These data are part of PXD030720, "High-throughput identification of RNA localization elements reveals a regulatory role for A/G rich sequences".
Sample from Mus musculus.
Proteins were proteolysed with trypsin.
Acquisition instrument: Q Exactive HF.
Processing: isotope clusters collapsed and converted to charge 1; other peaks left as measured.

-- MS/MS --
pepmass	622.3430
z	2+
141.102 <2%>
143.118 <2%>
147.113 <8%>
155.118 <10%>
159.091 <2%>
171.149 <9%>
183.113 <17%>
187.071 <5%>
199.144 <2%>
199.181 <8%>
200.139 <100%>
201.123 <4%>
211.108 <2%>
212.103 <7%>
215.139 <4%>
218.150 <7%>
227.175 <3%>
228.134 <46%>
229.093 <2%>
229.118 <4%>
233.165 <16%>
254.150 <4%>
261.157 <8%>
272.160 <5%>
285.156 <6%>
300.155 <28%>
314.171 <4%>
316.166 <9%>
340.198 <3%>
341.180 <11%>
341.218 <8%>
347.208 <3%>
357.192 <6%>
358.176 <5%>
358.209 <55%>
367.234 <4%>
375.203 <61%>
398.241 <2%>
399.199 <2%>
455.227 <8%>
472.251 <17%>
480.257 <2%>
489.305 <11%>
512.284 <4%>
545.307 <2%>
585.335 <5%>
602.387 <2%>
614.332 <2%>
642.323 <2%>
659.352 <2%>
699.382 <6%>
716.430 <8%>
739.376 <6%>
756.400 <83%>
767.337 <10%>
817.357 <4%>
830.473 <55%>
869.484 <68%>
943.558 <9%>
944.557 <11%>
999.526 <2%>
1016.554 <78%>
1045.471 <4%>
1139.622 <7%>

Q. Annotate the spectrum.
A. 200.139 = a2+ | 756.400 = y7+ | 1016.554 = y9+ | 869.484 = y8+ | 375.203 = b3+ | 358.209 = y3+ | 228.134 = b2+ | 472.251 = y4+ | 341.180 = y3-NH3+ | 455.227 = y4-NH3+ | 147.113 = y1+ | 261.157 = y2+ | 212.103 = int NP | 357.192 = b3-H2O+ | 285.156 = int IGN | 739.376 = y7-NH3+ | 699.382 = y6+ | 585.335 = y5+ | 358.176 = b3-NH3+ | 340.198 = y3-H2O+ | 347.208 = a3+ | 399.199 = int GNLN | 211.108 = b2-NH3+ | 659.352 = b6+ | 999.526 = y9-NH3+ | 642.323 = b6-NH3+ | 545.307 = b5+ | 398.241 = int IGNL

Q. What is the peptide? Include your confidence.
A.
  NLFIGNLNPNK: 99%